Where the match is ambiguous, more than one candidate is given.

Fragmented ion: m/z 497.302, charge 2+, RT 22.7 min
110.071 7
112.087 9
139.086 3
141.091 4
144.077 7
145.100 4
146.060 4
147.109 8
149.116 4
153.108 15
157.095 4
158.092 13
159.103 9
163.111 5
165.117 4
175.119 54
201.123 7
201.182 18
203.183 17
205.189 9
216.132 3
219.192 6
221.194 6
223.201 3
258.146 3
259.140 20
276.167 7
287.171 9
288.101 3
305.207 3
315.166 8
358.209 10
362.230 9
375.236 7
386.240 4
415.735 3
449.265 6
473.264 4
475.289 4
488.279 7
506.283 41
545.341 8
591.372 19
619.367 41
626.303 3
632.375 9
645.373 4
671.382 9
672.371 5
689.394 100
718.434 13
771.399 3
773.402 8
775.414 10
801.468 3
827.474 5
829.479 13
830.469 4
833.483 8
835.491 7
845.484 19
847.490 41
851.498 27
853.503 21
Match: (+304.21)-GSGIVTR
Conf.: 0.99
Chemical formula: C35[13C]7H76N13[15N]O13
Calculated monoisotopic mass: 992.5921 Da
Observed mass: 992.589 Da
Order taken from the database: none
Explained peaks:
| m/z | ion |
|---|---|
| 175.119 | y1 |
| 276.167 | y2 |
| 375.236 | y3 |
| 545.341 | y5 |
| 632.375 | y6 |
| 362.230 | b1 |
| 449.265 | b2 |
| 506.283 | b3 |
| 619.367 | b4 |
| 718.434 | b5 |
| 158.092 | y1-NH3 |
| 259.140 | y2-NH3 |
| 358.209 | y3-NH3 |
| 488.279 | b3-H2O |
| 801.468 | b6-H2O |
| 591.372 | a4 |
| 258.146 | internal SGI |
| 112.087 | imm R-NH3 |

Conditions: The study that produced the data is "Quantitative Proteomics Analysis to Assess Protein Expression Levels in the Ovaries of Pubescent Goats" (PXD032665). Biological source: Capra hircus. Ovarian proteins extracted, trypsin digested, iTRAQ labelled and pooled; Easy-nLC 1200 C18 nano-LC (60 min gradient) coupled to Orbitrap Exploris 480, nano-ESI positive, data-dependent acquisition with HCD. Sample details: strain: Anhui white goat; material: ovary; itraq mix: prepubertal and pubertal ovaries. Proteins were proteolysed with trypsin.